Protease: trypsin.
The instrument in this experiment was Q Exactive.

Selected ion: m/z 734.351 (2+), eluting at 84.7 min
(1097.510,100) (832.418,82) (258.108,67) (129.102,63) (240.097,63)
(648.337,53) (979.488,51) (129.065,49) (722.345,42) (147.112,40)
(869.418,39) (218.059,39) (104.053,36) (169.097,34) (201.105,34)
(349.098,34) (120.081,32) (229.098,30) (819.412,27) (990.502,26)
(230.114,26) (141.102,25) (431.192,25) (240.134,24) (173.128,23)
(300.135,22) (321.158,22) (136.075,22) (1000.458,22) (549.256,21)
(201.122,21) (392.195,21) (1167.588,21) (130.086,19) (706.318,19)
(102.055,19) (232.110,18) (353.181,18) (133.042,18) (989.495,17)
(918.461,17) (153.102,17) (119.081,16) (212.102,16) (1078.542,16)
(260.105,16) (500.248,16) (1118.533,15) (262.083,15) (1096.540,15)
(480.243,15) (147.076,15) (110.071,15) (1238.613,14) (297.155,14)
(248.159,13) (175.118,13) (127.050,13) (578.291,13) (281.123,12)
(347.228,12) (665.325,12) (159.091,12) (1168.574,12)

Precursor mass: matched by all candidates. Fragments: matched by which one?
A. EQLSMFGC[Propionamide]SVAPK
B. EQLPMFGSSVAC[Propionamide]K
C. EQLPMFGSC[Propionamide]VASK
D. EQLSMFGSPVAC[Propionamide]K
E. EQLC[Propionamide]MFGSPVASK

The answer is B, EQLPMFGSSVAC[Propionamide]K. Series b and y, matched ions: 4 for A, 11 for B, 9 for C, 6 for D and 4 for E.

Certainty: high, 90%
What each peak is:
y1: 147.112
y2: 321.158
y3: 392.195
y5: 578.291
y6: 665.325
y7: 722.345
y8: 869.418
y9: 1000.458
y10: 1097.510
y10^2: 549.256
b2: 258.108
y1-H2O: 129.102
y1-NH3: 130.086
b2-H2O: 240.097
b3-H2O: 353.181
a1: 102.055
a2: 230.114
Imm-M: 104.053
Imm-F: 120.081